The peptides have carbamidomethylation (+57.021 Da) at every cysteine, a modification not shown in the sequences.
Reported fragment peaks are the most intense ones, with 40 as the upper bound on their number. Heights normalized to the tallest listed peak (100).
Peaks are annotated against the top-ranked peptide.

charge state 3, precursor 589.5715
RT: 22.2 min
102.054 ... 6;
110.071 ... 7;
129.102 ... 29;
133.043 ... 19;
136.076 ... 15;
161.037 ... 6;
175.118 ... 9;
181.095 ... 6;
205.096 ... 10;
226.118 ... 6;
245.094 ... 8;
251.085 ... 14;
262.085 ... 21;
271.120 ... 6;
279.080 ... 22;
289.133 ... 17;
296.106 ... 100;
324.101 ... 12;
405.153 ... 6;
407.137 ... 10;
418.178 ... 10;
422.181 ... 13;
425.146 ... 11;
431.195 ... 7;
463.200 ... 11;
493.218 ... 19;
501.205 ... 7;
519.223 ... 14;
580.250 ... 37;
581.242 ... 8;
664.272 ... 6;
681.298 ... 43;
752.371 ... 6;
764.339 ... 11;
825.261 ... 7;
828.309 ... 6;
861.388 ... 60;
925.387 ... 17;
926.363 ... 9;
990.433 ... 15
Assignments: immonium E (102.05), a1 (133.04), immonium Y (136.08), y1 (175.12), int(PM(+15.99)) (245.09), int(TC) (262.09), int(CK) (289.13), a2 (296.11), b2 (324.10), y3-NH3 (405.15), b3-H2O (407.14), int(CKE) (418.18), y3 (422.18), b3 (425.15), y8-CH4SO++ (431.20), y8++ (463.20), y4 (493.22), int(TCKE) (519.22), y5 (580.25), y6-NH3 (664.27), y6 (681.30), y7-CH4SO (764.34), y8-CH4SO (861.39), y8 (925.39), y9-CH4SO (990.43)
Ranked matches:
1. CYTCKEPM(+15.99)TSASCR	95%
Modified residues: oxidation on M8 | Calculated monoisotopic mass: 1765.6892 Da | Precursor error: +2.0 ppm | Bond coverage: 8 of 13 | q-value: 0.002 | From protein: Secreted Ly-6/uPAR-related protein 1 (SLURP1, P55000) | Position in protein: 25-38 | Protein's organism: Homo sapiens

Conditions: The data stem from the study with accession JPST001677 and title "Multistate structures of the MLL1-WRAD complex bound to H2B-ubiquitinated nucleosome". Species: Homo sapiens. Proteolysis: trypsin. Run on LTQ Orbitrap Elite.